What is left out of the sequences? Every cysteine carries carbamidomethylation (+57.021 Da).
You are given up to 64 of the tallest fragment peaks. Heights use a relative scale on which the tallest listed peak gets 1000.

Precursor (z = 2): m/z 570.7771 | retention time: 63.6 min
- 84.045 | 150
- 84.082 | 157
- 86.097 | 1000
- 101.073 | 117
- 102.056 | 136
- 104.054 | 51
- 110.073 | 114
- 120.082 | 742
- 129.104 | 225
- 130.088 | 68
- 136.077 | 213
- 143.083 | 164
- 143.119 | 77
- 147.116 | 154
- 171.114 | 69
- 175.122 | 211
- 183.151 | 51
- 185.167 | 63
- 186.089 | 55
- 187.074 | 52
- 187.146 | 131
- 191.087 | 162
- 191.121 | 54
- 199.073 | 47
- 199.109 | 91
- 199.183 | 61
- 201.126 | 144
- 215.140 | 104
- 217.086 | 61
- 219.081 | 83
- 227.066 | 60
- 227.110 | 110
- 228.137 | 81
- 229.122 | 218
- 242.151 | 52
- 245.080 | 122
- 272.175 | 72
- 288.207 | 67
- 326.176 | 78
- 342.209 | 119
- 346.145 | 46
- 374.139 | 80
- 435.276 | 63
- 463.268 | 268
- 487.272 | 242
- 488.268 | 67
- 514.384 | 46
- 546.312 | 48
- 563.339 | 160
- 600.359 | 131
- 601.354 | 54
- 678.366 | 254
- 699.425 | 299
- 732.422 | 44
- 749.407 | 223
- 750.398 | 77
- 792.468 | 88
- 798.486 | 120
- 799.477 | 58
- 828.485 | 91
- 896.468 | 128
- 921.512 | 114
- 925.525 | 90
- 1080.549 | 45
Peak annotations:
175.122	y1+
288.207	y2+
435.276	y3+
563.339	y4+
678.366	y5+
749.407	y6+
896.468	y7+
245.080	b2+
546.312	y4-NH3+
227.066	b2-H2O+
374.139	b3-H2O+
102.056	a1+
217.086	a2+
84.045	E-H2O immonium
86.097	L/I immonium
101.073	Q immonium
120.082	F immonium
Putative IDs:
1) EDFADQFLR (99%)
Modifications: none | Elemental formula: C51H73N13O17 | Calculated mass: 1139.5247 Da | Mass error: +13.1 ppm | Backbone bonds with an ion: 7 of 8 | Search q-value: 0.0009 | Protein's organism: Homo sapiens | Neutral mass: 1139.540 Da

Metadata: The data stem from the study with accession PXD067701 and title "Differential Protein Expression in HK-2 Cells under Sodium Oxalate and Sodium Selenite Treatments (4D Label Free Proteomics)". Organism of origin: Homo sapiens. Experimental condition: strain: HK-2; material: cells; treatment: sodium oxalate. Peptides were produced with trypsin as the protease. The measurements used Q Exactive as the mass spectrometer and HCD for fragmentation.